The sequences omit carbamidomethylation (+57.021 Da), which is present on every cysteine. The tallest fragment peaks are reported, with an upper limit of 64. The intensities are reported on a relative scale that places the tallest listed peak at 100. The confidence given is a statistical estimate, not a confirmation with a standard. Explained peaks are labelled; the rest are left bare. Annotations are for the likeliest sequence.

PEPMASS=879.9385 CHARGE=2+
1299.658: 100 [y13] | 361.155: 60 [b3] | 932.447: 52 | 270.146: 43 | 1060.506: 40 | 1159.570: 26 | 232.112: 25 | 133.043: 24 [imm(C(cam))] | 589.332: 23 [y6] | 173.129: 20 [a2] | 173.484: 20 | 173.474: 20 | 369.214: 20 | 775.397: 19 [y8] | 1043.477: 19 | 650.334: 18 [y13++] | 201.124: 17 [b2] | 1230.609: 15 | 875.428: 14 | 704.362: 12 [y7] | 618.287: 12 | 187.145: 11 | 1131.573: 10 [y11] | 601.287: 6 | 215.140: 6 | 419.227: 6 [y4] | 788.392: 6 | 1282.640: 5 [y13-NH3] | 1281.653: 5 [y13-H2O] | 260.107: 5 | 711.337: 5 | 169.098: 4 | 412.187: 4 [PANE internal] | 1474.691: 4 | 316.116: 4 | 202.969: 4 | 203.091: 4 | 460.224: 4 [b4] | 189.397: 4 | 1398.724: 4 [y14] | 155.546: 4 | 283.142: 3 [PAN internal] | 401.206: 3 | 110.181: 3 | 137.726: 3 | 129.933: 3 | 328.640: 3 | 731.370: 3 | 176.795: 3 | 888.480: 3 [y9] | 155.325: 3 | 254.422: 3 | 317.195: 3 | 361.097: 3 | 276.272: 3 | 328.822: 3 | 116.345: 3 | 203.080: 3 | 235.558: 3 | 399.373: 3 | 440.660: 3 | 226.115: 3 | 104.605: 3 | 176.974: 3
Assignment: TVCVPANEIADGIGNTK
Confidence in the match: 0.99
Could also be: n/a
Mods: only the fixed ones | Chemical formula: C73H123N21O27S | Theoretical neutral mass: 1757.8618 Da | Share of listed intensity explained: 44% | Bonds covered: 9 of 16 | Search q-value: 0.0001 | Taxon: Nitratidesulfovibrio vulgaris | Observed mass: 1757.862 Da

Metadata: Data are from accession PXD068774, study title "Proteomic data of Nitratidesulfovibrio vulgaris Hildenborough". Organism(s): Nitratidesulfovibrio vulgaris str. Hildenborough. The sample: strain: Hildenborough DSM 644; material: whole cell pellet; treatment: no sulfamethoxazole; dose: 0 µM; medium: hydrogen, acetate, sulfate; time: day 31, late stationary phase; extract: tryptic digest of crude extract. Digestion enzyme: trypsin. Note that the data were acquired on Orbitrap Fusion with HCD fragmentation.